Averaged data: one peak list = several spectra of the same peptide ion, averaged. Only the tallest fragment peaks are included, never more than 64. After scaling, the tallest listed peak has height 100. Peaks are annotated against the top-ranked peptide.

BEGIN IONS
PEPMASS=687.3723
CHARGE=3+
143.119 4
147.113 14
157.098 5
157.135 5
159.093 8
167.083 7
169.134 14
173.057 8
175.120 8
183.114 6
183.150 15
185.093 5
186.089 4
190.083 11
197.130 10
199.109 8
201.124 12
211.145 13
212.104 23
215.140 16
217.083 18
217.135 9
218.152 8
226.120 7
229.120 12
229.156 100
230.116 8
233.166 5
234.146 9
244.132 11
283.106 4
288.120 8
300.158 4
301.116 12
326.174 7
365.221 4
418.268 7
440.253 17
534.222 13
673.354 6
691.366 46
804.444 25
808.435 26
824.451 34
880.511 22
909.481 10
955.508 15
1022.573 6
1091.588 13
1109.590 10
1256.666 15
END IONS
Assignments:
- y1, 147.113
- y2, 234.146
- y4, 418.268
- y7, 691.366
- y8, 804.444
- y16²⁺, 880.511
- b2, 173.057
- b3, 301.116
- b8, 909.481
- b9, 1022.573
- b10, 1109.590
- b11, 1256.666
- y4-NH3²⁺, 201.124
- y7-H2O, 673.354
- b3-H2O, 283.106
- b10-H2O, 1091.588
- int(TDA), 288.120
- int(DAL), 300.158
Sequence: N(deam)GQPLRIELSFIGTDALSK (prob. 99%)
Calculated mass: 2059.0950 Da; Intensity explained: 34%; Cleavages seen: 10 of 18; Protein: Nickel-binding periplasmic protein (nikA, P33590); Residues: 358-376; Taxon: Escherichia coli; Order not shown by the fragments: N1-G2, P4-E8, G13-D15, A16-L17

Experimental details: Organism: Escherichia coli. The fragments were produced by HCD.